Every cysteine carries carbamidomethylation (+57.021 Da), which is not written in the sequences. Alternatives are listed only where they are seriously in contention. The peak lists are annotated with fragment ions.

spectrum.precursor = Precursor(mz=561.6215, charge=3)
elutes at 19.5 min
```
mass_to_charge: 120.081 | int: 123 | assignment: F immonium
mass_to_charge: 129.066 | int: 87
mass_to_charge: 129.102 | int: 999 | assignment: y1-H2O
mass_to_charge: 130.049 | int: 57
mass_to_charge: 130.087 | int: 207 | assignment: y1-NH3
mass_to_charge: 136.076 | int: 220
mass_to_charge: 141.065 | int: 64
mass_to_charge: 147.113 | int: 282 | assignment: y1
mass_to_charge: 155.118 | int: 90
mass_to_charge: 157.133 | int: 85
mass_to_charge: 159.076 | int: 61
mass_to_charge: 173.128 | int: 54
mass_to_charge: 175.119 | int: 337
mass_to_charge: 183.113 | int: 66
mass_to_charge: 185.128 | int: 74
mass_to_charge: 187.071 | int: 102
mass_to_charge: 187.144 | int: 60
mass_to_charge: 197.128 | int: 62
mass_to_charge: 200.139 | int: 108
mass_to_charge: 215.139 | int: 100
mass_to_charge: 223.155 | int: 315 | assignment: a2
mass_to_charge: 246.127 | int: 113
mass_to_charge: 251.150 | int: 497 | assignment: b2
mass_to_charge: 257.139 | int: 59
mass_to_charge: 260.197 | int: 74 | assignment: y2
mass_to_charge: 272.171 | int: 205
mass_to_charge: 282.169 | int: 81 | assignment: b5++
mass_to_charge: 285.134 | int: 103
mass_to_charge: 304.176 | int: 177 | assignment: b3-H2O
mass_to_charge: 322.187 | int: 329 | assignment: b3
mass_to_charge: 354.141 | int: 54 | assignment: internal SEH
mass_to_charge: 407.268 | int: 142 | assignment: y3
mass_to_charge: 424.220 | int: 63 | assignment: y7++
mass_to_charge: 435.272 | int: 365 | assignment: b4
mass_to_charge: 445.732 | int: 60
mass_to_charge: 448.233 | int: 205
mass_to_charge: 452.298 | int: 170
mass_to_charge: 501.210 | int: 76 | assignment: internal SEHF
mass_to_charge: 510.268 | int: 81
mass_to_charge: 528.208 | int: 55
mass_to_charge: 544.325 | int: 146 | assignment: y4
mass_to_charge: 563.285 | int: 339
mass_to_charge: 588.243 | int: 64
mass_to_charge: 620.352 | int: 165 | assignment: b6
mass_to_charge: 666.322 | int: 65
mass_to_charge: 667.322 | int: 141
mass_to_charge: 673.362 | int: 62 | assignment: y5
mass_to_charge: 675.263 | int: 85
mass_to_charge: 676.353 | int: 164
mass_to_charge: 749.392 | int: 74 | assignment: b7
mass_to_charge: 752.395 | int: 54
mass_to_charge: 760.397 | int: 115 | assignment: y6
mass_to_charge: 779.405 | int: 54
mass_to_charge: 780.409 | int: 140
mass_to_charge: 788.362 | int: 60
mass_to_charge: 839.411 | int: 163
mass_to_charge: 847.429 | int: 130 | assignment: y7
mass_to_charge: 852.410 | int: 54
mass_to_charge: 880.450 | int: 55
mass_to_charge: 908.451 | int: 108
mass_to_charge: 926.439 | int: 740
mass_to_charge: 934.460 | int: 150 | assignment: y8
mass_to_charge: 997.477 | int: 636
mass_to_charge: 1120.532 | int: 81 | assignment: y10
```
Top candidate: HLALQGESSSEHFLK
Chance of being right: 99%
Mods: none; Molecular formula: C74H115N21O24; Theoretical neutral mass: 1681.8424 Da; Matched intensity: 46%; Protein's organism: Homo sapiens; Observed mass: 1681.843 Da

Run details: Taxon: Homo sapiens. Recorded for this sample: material: lung tissue; clinical group: lung squamous cell carcinoma tumor; method: label-free LC-MS/MS, Q Exactive, basic reversed-phase fractionation; fraction: bRPLC fraction 02. Tandem mass spectra were obtained by HCD.